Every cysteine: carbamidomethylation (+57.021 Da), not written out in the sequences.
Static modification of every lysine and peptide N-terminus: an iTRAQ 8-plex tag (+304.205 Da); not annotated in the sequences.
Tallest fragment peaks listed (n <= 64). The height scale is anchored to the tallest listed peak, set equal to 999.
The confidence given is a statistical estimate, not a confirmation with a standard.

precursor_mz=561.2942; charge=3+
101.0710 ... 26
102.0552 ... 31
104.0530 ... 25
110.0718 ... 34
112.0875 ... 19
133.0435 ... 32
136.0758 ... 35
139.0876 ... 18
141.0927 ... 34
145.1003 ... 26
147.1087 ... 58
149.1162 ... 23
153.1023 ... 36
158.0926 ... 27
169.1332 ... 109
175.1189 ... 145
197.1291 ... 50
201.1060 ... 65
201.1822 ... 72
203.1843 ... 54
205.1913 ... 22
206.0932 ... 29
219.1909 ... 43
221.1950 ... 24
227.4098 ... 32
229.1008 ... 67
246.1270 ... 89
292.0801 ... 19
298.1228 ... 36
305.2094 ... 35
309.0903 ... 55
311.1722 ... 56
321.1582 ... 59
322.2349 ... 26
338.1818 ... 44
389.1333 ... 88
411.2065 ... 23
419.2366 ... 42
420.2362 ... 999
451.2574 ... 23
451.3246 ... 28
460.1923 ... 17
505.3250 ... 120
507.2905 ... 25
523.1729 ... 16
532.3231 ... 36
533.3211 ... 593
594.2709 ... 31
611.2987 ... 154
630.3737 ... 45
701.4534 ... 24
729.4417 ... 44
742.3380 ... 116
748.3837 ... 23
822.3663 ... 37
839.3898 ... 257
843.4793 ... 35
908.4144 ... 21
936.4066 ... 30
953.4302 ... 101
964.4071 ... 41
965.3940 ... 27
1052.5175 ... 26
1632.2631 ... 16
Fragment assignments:
420.24 b1
533.32 b2
839.39 y6
611.30 y4
175.12 y1
505.33 a2
742.34 y5
169.13 PV-28 internal
953.43 y7
389.13 PMC internal
229.10 PM internal
201.11 PM-28 internal
321.16 y2-17
311.17 PVN internal
197.13 PV internal
630.37 b3
729.44 b4
338.18 y2
822.37 y6-17
843.48 b5
305.21 tag ion
136.08 imm Y
133.04 imm C(cam)
594.27 y4-17
936.41 y7-17
158.09 y1-17
104.05 imm M
451.26 y3
292.08 MC internal
112.09 imm R-17
Candidate: DIPVNPMCIYR - 99%
Chemical formula: C67[13C]7H120N19[15N]O20S2 | Matched intensity: 75% | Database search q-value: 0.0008 | Order not shown by the fragments: none

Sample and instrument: Species sampled: Capra hircus. Conditions of this sample: strain: Anhui white goat; material: ovary; itraq mix: prepubertal and pubertal ovaries. The protease here was trypsin. Recorded on Q Exactive HF.